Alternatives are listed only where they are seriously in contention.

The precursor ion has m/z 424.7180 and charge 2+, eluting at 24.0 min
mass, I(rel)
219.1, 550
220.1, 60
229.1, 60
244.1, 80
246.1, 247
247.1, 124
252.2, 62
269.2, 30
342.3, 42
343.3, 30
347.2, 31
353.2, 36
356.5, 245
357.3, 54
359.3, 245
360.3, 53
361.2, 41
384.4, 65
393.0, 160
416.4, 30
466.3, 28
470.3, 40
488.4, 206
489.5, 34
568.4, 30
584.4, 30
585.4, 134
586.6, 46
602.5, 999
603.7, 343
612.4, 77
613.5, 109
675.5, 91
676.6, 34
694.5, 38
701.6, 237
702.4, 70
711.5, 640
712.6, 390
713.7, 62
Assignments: 602.5 y5+ | 219.1 a2+ | 603.7 y5+ iso1 | 246.1 y2+ | 359.3 y3+ | 701.6 y6+ | 488.4 y4+ | 585.4 b5-H2O+ or y5-NH3+ | 702.4 y6+ iso1 | 360.3 y3+ iso1 | 470.3 y4-H2O+ | 489.5 y4+ iso1 | 584.4 y5-H2O+
Top hit: M[Oxidation]VNELAR (very high)
Modified residues: oxidation on M1; Theoretical neutral mass: 847.4222 Da; Mass error: -0.9 ppm; Matched intensity: 54%; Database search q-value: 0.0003; Precursor neutral mass: 847.421 Da

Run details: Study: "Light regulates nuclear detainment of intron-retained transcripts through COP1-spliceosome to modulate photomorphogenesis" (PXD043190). Sample source (organism): Arabidopsis thaliana. Peptides were produced with trypsin as the protease. Instrument and fragmentation method: Orbitrap Fusion, HCD. Expect fragment mass errors of up to 0.5 m/z.